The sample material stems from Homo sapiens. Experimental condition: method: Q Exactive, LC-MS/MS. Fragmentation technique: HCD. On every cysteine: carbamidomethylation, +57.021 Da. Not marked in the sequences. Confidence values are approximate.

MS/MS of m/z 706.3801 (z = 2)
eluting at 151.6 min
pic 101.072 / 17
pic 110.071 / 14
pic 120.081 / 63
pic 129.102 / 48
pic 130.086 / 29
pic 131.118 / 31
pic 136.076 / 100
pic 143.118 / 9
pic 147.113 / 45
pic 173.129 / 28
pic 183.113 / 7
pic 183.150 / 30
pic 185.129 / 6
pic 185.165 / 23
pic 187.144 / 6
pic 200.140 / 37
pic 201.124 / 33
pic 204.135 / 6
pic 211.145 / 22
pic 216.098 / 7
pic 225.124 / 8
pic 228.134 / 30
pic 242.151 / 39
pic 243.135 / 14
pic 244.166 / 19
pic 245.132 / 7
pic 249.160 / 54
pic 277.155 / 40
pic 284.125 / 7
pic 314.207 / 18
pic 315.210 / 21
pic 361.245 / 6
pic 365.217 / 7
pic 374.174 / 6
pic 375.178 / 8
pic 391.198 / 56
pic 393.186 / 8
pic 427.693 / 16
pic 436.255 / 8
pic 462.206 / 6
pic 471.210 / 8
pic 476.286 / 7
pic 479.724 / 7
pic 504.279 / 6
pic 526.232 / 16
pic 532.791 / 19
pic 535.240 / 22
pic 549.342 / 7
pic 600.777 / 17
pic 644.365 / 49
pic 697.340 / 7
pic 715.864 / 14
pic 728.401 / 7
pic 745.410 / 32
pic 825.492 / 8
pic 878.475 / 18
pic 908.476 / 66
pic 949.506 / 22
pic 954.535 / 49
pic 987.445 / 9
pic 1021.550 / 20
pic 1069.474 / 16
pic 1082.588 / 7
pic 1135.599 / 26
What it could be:
  YLNIYTPADLTK (secure)
Formula: C66H102N14O20 | Monoisotopic mass: 1410.7395 Da | Error: +4.4 ppm | Measured neutral mass: 1410.746 Da | Residues whose order the peaks leave open: Y1-L2, P7-D9, L10-T11
Fragment assignments: 136.08 = immonium Y; 908.48 = y8; 391.20 = b3; 249.16 = a2; 644.37 = y6; 129.10 = y1-H2O; 147.11 = y1; 277.16 = b2; 745.41 = y7; 130.09 = y1-NH3; 1135.60 = y10; 1021.55 = y9; 284.13 = int. PAD; 476.29 = a4; 374.17 = b3-NH3; 504.28 = b4; 361.25 = y3